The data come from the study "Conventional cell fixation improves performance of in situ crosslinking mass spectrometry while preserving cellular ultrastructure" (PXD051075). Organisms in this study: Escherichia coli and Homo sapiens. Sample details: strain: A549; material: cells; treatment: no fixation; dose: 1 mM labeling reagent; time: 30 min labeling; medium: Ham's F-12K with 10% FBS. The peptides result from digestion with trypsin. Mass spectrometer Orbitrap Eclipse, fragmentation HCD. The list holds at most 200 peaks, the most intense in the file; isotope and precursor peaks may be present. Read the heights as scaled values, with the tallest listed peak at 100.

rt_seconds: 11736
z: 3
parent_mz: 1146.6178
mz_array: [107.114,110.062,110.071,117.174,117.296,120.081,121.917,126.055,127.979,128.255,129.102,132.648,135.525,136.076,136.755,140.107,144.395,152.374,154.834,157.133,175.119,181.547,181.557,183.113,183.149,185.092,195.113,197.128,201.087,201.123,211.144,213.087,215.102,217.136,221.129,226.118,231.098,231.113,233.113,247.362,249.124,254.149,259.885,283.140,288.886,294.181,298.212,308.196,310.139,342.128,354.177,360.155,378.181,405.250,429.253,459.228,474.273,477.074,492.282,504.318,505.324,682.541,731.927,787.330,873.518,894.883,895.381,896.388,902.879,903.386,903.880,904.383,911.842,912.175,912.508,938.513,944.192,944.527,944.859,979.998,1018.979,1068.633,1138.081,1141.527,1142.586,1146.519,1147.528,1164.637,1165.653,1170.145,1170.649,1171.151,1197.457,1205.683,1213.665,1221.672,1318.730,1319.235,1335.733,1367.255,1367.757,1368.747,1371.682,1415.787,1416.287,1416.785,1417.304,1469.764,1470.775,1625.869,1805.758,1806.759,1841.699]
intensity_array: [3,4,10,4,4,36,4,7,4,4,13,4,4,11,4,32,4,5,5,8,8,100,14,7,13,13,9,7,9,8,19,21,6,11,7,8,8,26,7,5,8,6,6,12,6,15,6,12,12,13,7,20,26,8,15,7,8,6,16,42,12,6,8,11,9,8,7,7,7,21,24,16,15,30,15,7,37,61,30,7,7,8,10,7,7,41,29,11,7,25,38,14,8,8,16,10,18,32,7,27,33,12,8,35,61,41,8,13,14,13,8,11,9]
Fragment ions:
294.18  y2+
504.32  y4+
873.52  y7+
1164.64  y9+
1221.67  y10+
1469.76  y12+
1625.87  y14+
938.51  y16++
1170.15  y21++
1213.67  y22++
1318.73  y24++
1367.26  y25++
1415.79  y26++
249.12  b2+
129.10  y1-H2O+
231.11  b2-H2O+
378.18  b3-H2O+
221.13  a2+
308.20  PPL internal
310.14  PDP internal
360.16  FPD internal
405.25  PPPL internal
492.28  PPPLS internal
110.07  imm H
120.08  imm F
136.08  imm Y
505.32  y4+ isotope
1170.65  y21++ isotope
1171.15  y21++ 2nd isotope
1319.24  y24++ isotope
1367.76  y25++ isotope
1416.29  y26++ isotope
1416.79  y26++ 2nd isotope
1470.78  y12+ isotope
Top candidate: FTFPDPPPLSPPVLGLHGVTFGYQGQK[Propionyl]PLFK - 35%
Measured neutral mass: 3436.832 Da